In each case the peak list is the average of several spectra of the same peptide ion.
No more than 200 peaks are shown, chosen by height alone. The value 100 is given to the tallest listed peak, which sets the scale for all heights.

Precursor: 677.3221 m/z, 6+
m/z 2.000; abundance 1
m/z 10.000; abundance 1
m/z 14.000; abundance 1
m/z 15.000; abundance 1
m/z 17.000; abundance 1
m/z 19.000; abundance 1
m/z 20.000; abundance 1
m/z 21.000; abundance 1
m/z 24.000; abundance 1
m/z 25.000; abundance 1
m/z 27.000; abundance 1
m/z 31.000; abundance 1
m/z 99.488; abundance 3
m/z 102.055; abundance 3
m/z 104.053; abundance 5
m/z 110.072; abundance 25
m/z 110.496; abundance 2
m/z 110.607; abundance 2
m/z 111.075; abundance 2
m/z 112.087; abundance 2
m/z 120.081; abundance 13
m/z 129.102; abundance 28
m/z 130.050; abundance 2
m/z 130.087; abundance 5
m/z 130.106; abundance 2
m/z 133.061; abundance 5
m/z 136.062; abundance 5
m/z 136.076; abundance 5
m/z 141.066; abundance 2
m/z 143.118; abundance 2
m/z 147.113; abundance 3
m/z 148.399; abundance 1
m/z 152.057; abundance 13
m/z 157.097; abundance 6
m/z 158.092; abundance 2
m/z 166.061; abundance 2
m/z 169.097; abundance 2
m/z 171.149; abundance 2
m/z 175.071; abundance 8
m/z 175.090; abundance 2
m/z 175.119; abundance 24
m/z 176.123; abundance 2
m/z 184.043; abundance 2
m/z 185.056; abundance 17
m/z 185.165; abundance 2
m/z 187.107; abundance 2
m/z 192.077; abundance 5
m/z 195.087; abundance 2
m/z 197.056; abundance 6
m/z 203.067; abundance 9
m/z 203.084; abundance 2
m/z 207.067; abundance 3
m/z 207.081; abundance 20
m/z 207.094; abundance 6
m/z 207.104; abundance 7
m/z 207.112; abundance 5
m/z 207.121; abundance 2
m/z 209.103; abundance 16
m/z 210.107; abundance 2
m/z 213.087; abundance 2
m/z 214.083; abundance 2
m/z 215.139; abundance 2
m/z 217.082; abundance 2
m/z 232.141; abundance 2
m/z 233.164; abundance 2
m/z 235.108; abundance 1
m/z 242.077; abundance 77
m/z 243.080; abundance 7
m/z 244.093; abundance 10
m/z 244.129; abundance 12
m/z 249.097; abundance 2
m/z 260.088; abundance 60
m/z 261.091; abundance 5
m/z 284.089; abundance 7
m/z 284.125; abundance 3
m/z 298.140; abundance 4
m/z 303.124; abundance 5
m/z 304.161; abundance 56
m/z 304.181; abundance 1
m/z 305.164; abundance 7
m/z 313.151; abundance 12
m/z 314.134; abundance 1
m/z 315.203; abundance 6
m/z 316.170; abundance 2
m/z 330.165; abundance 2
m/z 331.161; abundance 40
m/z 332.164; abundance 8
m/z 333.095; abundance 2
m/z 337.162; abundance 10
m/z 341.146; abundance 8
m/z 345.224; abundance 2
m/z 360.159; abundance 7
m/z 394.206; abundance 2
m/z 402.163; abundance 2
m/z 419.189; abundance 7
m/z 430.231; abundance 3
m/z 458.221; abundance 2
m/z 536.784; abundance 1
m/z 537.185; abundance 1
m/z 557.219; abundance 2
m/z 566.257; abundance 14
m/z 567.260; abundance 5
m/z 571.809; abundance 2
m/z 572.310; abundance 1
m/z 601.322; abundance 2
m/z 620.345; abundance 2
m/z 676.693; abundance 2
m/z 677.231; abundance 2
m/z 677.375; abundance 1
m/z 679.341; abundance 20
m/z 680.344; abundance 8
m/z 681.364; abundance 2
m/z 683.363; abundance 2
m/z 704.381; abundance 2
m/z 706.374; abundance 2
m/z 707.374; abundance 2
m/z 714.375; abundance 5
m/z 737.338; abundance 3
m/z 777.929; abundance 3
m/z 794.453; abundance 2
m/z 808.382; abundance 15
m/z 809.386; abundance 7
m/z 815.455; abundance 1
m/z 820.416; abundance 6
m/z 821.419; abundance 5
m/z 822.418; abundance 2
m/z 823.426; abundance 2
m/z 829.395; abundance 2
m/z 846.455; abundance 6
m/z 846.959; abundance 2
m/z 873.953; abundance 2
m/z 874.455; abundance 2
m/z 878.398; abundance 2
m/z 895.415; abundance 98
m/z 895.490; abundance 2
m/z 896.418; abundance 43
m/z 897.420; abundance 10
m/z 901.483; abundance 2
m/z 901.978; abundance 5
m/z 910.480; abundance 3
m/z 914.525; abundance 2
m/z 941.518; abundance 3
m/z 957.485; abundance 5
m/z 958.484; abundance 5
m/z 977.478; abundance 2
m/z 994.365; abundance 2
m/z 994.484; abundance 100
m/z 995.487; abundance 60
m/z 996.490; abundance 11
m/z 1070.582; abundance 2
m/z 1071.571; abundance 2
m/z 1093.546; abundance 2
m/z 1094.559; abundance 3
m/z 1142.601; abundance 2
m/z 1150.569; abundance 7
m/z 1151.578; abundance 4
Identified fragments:
y1 +R 175.119
y2 +E 304.161
y3 +D 419.189
y4 +F 566.257
y5 +L 679.341
y6 +E 808.382
y7 +S 895.415
y8 +V 994.484
y9 +V 1093.546
y10 +G 1150.569
y1-NH3 158.092
y3-NH3 402.163
a2 233.164
internal-GV-CO 129.102
internal-GV 157.097
internal-VS-H2O 169.097
internal-DS-CO 175.071
internal-DS-H2O 185.056
internal-VS 187.107
internal-DS 203.067
internal-FS-CO 207.112
internal-SE 217.082
internal-FS 235.108
internal-DSG-H2O 242.077
internal-SGV 244.129
internal-DSG 260.088
internal-SEL 330.165
Imm-E 102.055
Imm-M 104.053
Imm-R-NH3 112.087
Imm-F 120.081
Imm-Y 136.076
internal-GV-CO 13C 130.106
y1 13C 176.123
internal-DSG-H2O 13C 243.080
internal-DSG 13C 261.091
y2 13C 305.164
y4 13C 567.260
y5 13C 680.344
y6 13C 809.386
y7 13C 896.418
y7 13C2 897.420
y8 13C 995.487
y8 13C2 996.490
y10 13C 1151.578
ID: FLEYFDGFSIGSNDM(+15.99)TQLALGLDRDSGVVSELFDER
ID confidence: fairly high
Modifications: oxidation on M15; Elemental formula: C179H268N44O62S; Matched intensity: 66%; Cleavages seen: 10 of 35; Protein match: Phosphoenolpyruvate synthase (ppsA, P23538); Order taken from the database: F1-S26

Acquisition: This sample is of Escherichia coli origin. The fragments were produced by HCD.